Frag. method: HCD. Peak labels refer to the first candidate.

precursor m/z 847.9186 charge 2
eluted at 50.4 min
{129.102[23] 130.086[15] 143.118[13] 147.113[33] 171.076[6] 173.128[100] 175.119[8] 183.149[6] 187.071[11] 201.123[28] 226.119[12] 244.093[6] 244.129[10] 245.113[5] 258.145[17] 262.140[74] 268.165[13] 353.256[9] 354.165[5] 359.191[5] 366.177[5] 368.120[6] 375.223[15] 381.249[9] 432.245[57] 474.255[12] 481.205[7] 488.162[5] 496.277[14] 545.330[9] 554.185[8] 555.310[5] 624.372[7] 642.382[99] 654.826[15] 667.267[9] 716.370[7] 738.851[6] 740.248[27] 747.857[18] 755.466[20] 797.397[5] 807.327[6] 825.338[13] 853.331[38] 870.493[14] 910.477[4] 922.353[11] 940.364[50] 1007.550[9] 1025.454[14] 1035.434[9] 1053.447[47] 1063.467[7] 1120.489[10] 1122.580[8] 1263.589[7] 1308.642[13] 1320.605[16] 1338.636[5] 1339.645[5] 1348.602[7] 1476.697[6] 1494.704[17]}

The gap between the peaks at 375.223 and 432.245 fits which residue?
With a residue mass of 57.021, glycine (G) matches the gap of 57.022.

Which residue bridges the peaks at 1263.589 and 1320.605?
The gap is 57.016, which matches glycine (G), residue mass 57.021.

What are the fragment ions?
m/z 129.102: y1-18
m/z 130.086: y1-17
m/z 147.113: y1
m/z 173.128: a2
m/z 187.071: GE internal
m/z 201.123: b2
m/z 244.093: GEG internal
m/z 244.129: y2-18
m/z 245.113: y2-17
m/z 258.145: b3
m/z 262.140: y2
m/z 268.165: PIG internal
m/z 366.177: HDI internal
m/z 368.120: DHD internal
m/z 375.223: y3
m/z 381.249: IPIG internal
m/z 432.245: y4
m/z 481.205: DHDI internal
m/z 496.277: PIGID internal
m/z 545.330: y5
m/z 624.372: y6-18
m/z 642.382: y6
m/z 654.826: y12^2
m/z 738.851: y14-18^2
m/z 747.857: y14^2
m/z 755.466: y7
m/z 797.397: y15^2
m/z 807.327: b8-18
m/z 825.338: b8
m/z 870.493: y8
m/z 922.353: b9-18
m/z 940.364: b9
m/z 1007.550: y9
m/z 1025.454: a10
m/z 1035.434: b10-18
m/z 1053.447: b10
m/z 1122.580: y10
m/z 1263.589: b12
m/z 1308.642: y12
m/z 1320.605: b13
m/z 1476.697: y14-18
m/z 1494.704: y14

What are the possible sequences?
TVGEGEDHDIPIGIDK
Certainty: almost certain, 99%